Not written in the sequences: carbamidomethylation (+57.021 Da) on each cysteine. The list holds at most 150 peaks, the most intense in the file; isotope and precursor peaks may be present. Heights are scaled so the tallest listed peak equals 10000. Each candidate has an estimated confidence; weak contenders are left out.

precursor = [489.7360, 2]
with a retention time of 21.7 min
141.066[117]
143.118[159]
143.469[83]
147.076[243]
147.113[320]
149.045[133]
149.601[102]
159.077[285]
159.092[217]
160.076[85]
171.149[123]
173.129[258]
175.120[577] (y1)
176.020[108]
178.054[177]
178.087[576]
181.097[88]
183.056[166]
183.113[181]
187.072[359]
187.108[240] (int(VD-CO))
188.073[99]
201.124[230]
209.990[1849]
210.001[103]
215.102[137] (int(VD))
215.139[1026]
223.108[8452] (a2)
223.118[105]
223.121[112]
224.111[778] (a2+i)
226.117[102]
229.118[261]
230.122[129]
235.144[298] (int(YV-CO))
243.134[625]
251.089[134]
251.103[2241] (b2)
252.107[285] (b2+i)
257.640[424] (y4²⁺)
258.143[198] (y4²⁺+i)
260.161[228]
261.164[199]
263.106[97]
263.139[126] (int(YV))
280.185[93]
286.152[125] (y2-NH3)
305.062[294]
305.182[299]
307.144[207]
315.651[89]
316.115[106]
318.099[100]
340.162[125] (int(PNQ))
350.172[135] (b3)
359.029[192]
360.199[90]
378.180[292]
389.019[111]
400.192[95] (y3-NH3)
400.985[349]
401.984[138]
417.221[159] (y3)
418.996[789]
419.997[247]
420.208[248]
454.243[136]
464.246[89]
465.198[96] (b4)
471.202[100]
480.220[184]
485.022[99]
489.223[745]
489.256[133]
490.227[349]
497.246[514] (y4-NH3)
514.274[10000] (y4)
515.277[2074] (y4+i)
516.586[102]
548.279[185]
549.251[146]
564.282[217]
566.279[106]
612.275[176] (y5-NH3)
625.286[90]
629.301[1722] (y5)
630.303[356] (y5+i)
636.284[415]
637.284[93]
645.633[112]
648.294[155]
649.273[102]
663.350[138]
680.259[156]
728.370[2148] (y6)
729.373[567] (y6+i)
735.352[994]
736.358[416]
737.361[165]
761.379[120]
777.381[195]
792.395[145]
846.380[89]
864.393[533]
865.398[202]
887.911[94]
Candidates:
1. SYVDPNQR (98%)
PTMs: none
Elemental formula: C41H63N13O15
Share of listed intensity explained: 62%
Backbone bonds with an ion: 5 of 7
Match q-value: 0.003
Protein's organism: Mus musculus
Neutral mass: 977.457 Da
Termini: one end was not made by the enzyme
Order not fixed by the main ion series: S1-Y2, N6-Q7

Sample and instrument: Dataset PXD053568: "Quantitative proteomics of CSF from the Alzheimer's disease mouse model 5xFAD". Species: Mus musculus. Enzyme used for proteolysis: trypsin. Fragmentation was carried out by HCD, with Q Exactive HF as the instrument.